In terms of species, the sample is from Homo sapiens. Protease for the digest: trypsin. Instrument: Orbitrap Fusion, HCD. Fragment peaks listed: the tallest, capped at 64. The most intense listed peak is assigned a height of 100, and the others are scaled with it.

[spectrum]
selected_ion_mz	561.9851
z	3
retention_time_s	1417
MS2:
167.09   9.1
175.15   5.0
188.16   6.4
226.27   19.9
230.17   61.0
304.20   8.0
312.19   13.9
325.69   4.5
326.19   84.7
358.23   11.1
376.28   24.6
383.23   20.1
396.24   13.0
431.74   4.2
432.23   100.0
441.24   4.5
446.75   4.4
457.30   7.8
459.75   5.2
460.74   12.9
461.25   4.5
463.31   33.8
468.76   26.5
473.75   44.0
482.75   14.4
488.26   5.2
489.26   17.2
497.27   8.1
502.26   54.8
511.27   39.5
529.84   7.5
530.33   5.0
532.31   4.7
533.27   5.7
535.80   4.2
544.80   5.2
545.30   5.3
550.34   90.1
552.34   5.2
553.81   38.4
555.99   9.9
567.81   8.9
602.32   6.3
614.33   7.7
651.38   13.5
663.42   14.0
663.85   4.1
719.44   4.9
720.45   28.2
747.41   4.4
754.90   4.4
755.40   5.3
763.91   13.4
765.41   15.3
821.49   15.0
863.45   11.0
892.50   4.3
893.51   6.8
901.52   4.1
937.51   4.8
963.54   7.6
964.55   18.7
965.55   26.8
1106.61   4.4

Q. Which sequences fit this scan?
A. {"[+229.1629]-QVH[+57.0215]PDTGISSK[+229.1629]": "high, 90%"}

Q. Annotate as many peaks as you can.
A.
230.17: whole tag
326.19: b3++
358.23: b1
376.28: y1
432.23: b5++
457.30: b2
463.31: y2
468.76: y7++
473.75: b6-H2O++
482.75: b6++
502.26: b7-H2O++
511.27: b7++
550.34: y3
555.99: precursor-H2O+++
567.81: b8++
602.32: b9-H2O++
614.33: y9++
651.38: b3
663.42: y4
720.45: y5
821.49: y6
863.45: b5

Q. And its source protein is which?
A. Histone H2B type 3-B (H2BC26, Q8N257), residues 48 to 58; number of other genes with the same peptide: 14.

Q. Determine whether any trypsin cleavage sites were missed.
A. No, none.

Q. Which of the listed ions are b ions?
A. b1, b2, b3, b5, b6, b7 and b8.